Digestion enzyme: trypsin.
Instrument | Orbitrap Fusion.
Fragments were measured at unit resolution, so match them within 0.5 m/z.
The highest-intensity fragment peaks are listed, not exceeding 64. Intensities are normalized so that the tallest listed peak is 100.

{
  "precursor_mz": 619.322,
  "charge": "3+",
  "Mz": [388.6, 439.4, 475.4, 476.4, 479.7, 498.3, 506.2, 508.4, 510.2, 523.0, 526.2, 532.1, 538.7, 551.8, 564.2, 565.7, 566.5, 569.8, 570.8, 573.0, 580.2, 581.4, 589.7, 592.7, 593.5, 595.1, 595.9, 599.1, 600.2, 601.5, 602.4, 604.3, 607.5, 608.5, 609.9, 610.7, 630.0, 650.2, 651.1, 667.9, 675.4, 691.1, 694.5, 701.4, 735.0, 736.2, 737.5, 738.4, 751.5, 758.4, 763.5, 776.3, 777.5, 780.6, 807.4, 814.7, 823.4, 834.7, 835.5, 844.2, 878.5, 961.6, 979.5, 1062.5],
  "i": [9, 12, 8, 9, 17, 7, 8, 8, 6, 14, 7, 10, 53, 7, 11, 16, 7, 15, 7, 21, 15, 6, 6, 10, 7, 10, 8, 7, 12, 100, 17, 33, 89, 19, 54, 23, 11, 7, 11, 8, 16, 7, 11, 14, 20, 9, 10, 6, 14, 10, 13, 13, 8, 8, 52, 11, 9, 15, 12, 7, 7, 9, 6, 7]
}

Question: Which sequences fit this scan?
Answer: {"ENSGPLKPGVTTAENSVR": 0.99}

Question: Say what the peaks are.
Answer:
y8++ 439.4
y4+ 475.4
y16+++ 538.7
y11++ 565.7
b6-H2O+ 580.2
b6-H2O+ isotope 581.4
y5+ 604.3
y12++ 630.0
y6+ 675.4
y14++ 735.0
y7-H2O+ 758.4
y15++ 763.5
y7+ 776.3
y16++ 807.4
b8+ 823.4
b10-H2O+ 961.6
b10+ 979.5
b11-H2O+ 1062.5

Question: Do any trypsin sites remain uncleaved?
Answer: There are none.

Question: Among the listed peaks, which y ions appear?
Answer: y4, y5, y6, y7, y8, y11, y12, y14, y15 and y16.

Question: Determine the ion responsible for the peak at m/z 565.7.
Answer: m/z 565.7 is assigned as y11++, that is, the last 11 residues (PGVTTAENSVR), charge 2+.

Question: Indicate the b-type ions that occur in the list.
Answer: b8 and b10.